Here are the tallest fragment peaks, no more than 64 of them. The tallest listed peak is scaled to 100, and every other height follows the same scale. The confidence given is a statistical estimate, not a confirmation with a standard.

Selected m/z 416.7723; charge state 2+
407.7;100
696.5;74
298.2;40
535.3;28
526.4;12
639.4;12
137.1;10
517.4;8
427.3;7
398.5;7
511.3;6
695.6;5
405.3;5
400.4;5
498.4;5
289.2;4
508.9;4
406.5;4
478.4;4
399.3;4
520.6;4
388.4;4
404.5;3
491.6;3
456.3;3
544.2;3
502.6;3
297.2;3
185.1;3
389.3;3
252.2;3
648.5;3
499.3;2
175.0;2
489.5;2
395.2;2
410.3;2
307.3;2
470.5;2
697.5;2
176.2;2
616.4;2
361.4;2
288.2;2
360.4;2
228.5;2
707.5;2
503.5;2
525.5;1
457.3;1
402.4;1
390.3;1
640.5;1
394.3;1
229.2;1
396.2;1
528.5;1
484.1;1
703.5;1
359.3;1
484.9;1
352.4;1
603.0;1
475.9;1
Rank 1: K[Label:13C(6)15N(2)]GLVEIR[Label:13C(6)15N(4)] (prob. 99%)
Molecular formula: C24[13C]12H67N5[15N]6O10 | Calculated mass: 831.5297 Da | Precursor error: +0.4 ppm | Bonds covered: 6 of 6 | From protein: Large ribosomal subunit protein uL3 (rplC, A6QJ92) | Position in protein: 206-212 | Precursor neutral mass: 831.530 Da | Order not fixed by the main ion series: none
Fragment ions: y1 = 185.1; y2 = 298.2; y3 = 427.3; y4 = 526.4; y5 = 639.4; y6 = 696.5; b3 = 307.3; b5 = 535.3; b6 = 648.5; y3-NH3 = 410.3; b3-H2O = 289.2; b4-H2O = 388.4; b5-H2O = 517.4; parent-H2O^2 = 407.7; y5 isotope = 640.5; y6 isotope = 697.5

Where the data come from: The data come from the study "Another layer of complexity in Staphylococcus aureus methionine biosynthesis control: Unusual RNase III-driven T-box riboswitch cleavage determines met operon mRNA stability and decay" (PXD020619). Sampled organism(s): Staphylococcus aureus subsp. aureus str. Newman. Digestion enzyme: trypsin. Fragmentation: CID. Low-resolution MS/MS; allow 0.5 m/z on fragment masses.